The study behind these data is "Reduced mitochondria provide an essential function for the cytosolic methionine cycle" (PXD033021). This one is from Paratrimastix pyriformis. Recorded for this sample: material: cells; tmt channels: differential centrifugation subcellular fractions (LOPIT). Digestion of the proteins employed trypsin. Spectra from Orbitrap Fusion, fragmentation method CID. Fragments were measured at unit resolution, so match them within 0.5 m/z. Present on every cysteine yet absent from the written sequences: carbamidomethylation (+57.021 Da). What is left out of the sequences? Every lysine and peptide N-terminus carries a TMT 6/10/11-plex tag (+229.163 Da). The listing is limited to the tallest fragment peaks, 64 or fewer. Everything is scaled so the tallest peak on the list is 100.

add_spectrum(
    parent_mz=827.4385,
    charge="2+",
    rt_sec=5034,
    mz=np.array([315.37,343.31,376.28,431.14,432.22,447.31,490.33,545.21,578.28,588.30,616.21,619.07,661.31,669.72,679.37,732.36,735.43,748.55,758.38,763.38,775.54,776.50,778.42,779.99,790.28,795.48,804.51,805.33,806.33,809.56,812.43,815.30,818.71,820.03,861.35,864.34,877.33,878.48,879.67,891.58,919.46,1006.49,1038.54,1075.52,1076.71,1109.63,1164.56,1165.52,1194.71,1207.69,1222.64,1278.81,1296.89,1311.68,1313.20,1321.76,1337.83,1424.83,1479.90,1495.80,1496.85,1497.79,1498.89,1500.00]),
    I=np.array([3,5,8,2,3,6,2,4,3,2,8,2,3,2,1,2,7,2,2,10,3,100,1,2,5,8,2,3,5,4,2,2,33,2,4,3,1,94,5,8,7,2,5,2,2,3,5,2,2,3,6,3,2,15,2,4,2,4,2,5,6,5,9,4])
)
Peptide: SNNAFDPTMAK (secure, 99%)
Mods: only the fixed ones | Elemental formula: C66[13C]8H118N16[15N]2O22S | Error: +1.6 ppm | Intensity explained: 67% | Precursor neutral mass: 1652.862 Da | Order taken from the database: S1-N3
Ion assignments: 376.28 y1; 447.31 y2; 545.21 b3; 578.28 y3; 588.30 a4; 616.21 b4; 661.31 y4-H2O; 679.37 y4; 735.43 a5; 758.38 y5-H2O; 763.38 b5; 776.50 y5; 818.71 prec-H2O^2+; 861.35 b6-NH3; 878.48 b6; 879.67 b6 13C; 891.58 y6; 1038.54 y7; 1109.63 y8; 1207.69 b9